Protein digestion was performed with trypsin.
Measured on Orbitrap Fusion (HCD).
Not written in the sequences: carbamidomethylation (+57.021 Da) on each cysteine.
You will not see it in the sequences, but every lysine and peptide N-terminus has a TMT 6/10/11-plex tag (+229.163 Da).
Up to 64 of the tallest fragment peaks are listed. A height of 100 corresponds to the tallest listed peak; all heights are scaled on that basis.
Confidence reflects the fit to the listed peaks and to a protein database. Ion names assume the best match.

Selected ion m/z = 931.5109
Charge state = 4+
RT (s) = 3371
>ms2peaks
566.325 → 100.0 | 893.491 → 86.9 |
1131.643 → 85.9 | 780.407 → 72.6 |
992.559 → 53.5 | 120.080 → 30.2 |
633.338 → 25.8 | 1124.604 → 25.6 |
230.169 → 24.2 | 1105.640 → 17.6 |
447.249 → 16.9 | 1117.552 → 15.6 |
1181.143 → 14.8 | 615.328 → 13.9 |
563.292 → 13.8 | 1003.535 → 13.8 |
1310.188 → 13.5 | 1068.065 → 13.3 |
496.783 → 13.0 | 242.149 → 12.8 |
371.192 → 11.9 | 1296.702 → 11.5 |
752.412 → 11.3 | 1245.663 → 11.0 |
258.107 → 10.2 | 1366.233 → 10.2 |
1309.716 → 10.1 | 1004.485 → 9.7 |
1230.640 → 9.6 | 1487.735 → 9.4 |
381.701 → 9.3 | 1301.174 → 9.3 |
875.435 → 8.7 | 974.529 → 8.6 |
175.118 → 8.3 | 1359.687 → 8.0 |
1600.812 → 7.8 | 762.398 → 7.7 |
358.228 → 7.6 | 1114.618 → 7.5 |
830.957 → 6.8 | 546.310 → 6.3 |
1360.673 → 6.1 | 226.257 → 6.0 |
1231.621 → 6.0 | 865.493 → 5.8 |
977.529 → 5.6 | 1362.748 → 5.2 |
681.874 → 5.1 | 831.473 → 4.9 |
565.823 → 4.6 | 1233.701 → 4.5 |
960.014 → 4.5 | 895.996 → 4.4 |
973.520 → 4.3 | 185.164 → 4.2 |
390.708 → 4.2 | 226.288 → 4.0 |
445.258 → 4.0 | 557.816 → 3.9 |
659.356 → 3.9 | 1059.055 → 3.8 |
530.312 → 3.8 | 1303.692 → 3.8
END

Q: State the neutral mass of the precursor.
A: Multiplying (m/z − 1.00728) by 4 gives a neutral mass of 3722.014 Da.

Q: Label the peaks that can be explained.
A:
  175.118 y1
  563.292 y5
  1131.643 y8
  566.325 y8^2
  1303.692 y10
  960.014 y13^2
  1003.535 y14^2
  1068.065 y15^2
  1124.604 y16^2
  1181.143 y17^2
  1245.663 y18^2
  1366.233 y20^2
  358.228 b1
  445.258 b2
  546.310 b3
  633.338 b4
  780.407 b5
  893.491 b6
  992.559 b7
  1105.640 b8
  1233.701 b9
  1362.748 b10
  1296.702 b19^2
  1114.618 y8-17
  557.816 y8-17^2
  1059.055 y15-18^2
  1301.174 y19-17^2
  615.328 b4-18
  762.398 b5-18
  752.412 a5
  865.493 a6
  242.149 internal LQ
  258.107 internal QE
  371.192 internal LQE
  530.312 internal KGD
  659.356 internal EKGD
  120.080 imm(F)
  230.169 intact tag

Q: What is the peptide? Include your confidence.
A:
#1 QSTSFLVLQEILESEEKGDPNKPSGFR, probability 99%

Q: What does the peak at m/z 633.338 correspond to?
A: m/z 633.338 represents b4, namely the first 4 residues (QSTS), charge 1+.

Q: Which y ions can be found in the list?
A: y1, y5, y8, y10, y13, y14, y15, y16, y17, y18 and y20.

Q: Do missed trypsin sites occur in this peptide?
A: The number of missed sites is 1: after K17.